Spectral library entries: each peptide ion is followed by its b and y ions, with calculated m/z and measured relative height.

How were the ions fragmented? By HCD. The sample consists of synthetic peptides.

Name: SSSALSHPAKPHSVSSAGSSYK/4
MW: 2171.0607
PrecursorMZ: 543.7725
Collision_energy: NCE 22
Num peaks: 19
147.113 7 y1
175.071 189 b2
333.140 8 b4
335.661 7 b7++
462.909 6 b14+++
501.591 44 y15+++
541.262 21 y5
547.278 20 y16+++
576.288 47 y17+++
603.791 9 y12++
612.299 9 y6
613.983 137 y18+++
637.662 181 y19+++
666.673 999 y20+++
695.684 186 y21+++
751.884 73 y15++
786.363 32 y8
820.413 12 y16++
863.929 7 y17++

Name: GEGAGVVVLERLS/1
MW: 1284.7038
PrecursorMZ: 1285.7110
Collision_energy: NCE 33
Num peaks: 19
187.071 35 b2
244.093 50 b3
315.130 53 b4
372.151 34 b5
375.235 675 y3
471.220 266 b6
504.278 100 y4
570.288 423 b7
617.362 104 y5
669.357 221 b8
716.430 60 y6
782.441 85 b9
815.499 56 y7
914.567 44 y8
971.588 71 y9
1067.584 855 b11
1099.647 999 y11
1180.668 444 b12
1228.690 49 y12

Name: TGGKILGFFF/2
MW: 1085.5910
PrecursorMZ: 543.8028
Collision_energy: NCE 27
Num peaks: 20
159.076 66 b2
166.086 827 y1
216.098 10 b3
313.155 950 y2
314.195 4 b7++
344.193 56 b4
387.729 90 b8++
457.277 96 b5
460.223 16 y3
461.263 40 b9++
517.245 16 y4
570.361 169 b6
627.382 116 b7
630.329 17 y5
743.413 5 y6
774.451 999 b8
871.508 6 y7
921.519 363 b9
928.529 50 y8
985.551 44 y9

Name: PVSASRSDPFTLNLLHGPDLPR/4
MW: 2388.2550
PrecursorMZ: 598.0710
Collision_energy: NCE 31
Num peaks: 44
175.119 27 y1
197.128 294 b2
272.172 46 y2
284.160 43 b3
299.171 10 y5++
299.669 6 b6++
355.198 7 b4
385.256 184 y3
396.212 258 y7++
400.698 284 b8++
449.225 14 b9++
452.754 44 y8++
500.283 8 y4
509.296 22 y9++
522.759 40 b10++
530.631 15 y14+++
566.317 57 y10++
573.283 75 b11++
579.309 36 b16+++
597.336 139 y5
598.316 838 b17+++
598.331 838 b6
622.859 37 y11++
629.825 30 b12++
654.357 381 y6
669.009 18 b19+++
673.383 65 y12++
679.029 24 y18+++
686.846 108 b13++
702.708 53 y19+++
731.719 999 y20+++
743.388 50 b14++
746.917 30 y13++
764.741 297 y21+++
791.416 264 y7
795.444 221 y14++
799.930 13 b15++
800.390 41 b8
896.473 15 y16++
896.971 10 b17++
904.500 72 y8
1017.584 14 y9
1131.627 20 y10
1258.643 8 b12

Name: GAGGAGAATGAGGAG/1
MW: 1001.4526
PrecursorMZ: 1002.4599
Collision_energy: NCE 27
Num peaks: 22
186.087 23 b3
243.109 33 b4
261.119 62 y4
314.146 209 b5
332.156 78 y5
371.167 126 b6
389.178 194 y6
442.204 265 b7
490.226 999 y7
513.242 452 b8
561.263 791 y8
614.289 845 b9
632.300 144 y9
671.311 517 b10
689.321 398 y10
742.348 727 b11
760.358 129 y11
799.369 418 b12
817.380 131 y12
856.391 433 b13
874.401 369 y13
927.428 634 b14

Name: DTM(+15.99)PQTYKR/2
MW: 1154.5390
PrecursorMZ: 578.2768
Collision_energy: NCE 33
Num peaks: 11
175.119 88 y1
217.082 74 b2
348.195 41 y5++
364.117 63 b3
396.722 115 y6++
466.277 38 y3
470.239 106 y7++
567.325 66 y4
695.383 57 y5
792.436 999 y6
939.472 35 y7

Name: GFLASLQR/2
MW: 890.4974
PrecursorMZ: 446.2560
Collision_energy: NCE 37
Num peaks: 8
175.119 247 y1
205.097 282 b2
303.178 70 y2
318.181 65 b3
416.262 89 y3
503.294 605 y4
574.331 999 y5
687.415 448 y6

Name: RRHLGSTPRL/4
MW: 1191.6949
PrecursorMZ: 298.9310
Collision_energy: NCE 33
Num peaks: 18
132.102 17 y1
150.761 30 b3+++
157.108 76 b2++
188.456 31 b4+++
193.132 105 y3++
207.463 18 b5+++
225.638 579 b3++
282.180 185 b4++
288.203 230 y2
310.691 382 b5++
313.210 310 b2
346.205 14 y9+++
354.207 82 b6++
385.256 999 y3
450.268 27 b3
563.352 18 b4
573.336 14 y5
620.374 39 b5

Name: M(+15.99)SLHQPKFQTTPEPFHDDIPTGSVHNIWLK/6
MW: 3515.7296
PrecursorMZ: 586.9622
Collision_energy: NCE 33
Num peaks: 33
147.113 756 y1
235.075 116 b2
243.112 59 b4++
260.197 378 y2
307.142 155 b5++
348.159 127 b3
405.538 83 b10+++
405.735 285 y6++
417.900 234 y11+++
446.276 231 y3
455.269 103 y7++
485.218 269 b4
493.250 68 b8++
527.296 316 y9++
532.279 105 y14+++
557.279 249 b9++
577.819 526 y10++
577.965 379 y15+++
607.803 339 b10++
613.276 402 b5
626.346 999 y11++
658.327 220 b11++
659.339 973 y17+++
673.403 273 y5
702.353 139 y18+++
718.330 252 b18+++
734.704 442 y19+++
810.462 357 y6
866.444 251 y15++
988.505 197 y17++
1053.584 162 y9
1154.632 138 y10
1251.684 210 y11

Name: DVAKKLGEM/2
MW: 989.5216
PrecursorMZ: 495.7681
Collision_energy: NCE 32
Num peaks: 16
150.058 349 y1
215.103 563 b2
279.101 25 y2
286.140 48 b3
353.202 28 y6++
388.720 464 y7++
421.243 38 b8++
438.255 211 y8++
449.206 49 y4
542.330 50 b5
577.301 448 y5
655.414 79 b6
705.396 454 y6
712.435 38 b7
776.433 999 y7
841.478 62 b8

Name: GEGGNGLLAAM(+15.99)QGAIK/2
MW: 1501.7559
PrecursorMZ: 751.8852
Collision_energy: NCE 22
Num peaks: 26
147.113 188 y1
187.071 23 b2
244.093 18 b3
260.197 89 y2
301.114 17 b4
331.234 33 y3
388.255 82 y4
415.157 57 b5
516.314 81 y5
585.263 93 b7
601.832 20 y12++
630.342 74 y13++
658.853 192 y14++
663.349 236 y6
698.347 131 b8
734.387 595 y7
769.384 142 b9
805.424 992 y8
840.421 85 b10
918.508 999 y9
987.456 21 b11
1031.592 124 y10
1088.613 281 y11
1115.515 26 b12
1243.574 33 b14
1356.658 119 b15

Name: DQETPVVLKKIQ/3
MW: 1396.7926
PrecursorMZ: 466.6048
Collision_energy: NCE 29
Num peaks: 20
147.076 90 y1
244.093 261 b2
258.679 7 y4++
260.160 33 y2
315.221 30 y5++
364.755 56 y6++
373.135 28 b3
388.255 59 y3
414.289 43 y7++
462.816 999 y8++
474.183 14 b4
513.340 431 y9++
516.350 103 y4
571.236 8 b5
577.861 438 y10++
629.434 155 y5
670.304 10 b6
728.503 131 y6
827.571 35 y7
924.624 58 y8

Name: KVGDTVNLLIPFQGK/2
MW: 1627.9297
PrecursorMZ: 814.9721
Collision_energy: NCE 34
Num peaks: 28
147.113 64 y1
204.134 183 y2
228.171 33 b2
285.192 16 b3
332.193 205 y3
357.693 5 b7++
400.219 74 b4
414.235 13 b8++
470.777 5 b9++
479.261 113 y4
501.267 18 b5
576.314 999 y5
600.335 70 b6
689.398 100 y6
714.378 73 b7
802.482 35 y7
827.462 105 b8
915.566 14 y8
940.546 152 b9
1029.609 25 y9
1053.630 132 b10
1128.678 6 y10
1229.725 7 y11
1297.751 11 b12
1344.752 3 y12
1401.774 17 y13
1425.810 3 b13
1500.842 5 y14

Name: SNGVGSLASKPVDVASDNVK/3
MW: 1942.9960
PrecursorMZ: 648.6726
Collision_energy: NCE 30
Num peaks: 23
147.113 148 y1
202.082 255 b2
246.181 37 y2
259.104 457 b3
358.172 105 b4
360.224 70 y3
415.194 24 b5
475.251 39 y4
522.272 141 y10++
562.283 109 y5
586.320 82 y11++
629.836 91 y12++
633.320 151 y6
665.354 239 y13++
721.896 151 y14++
732.389 89 y7
765.412 155 y15++
793.923 999 y16++
843.457 160 y17++
847.416 110 y8
871.968 369 y18++
1043.537 515 y10
1258.664 38 y12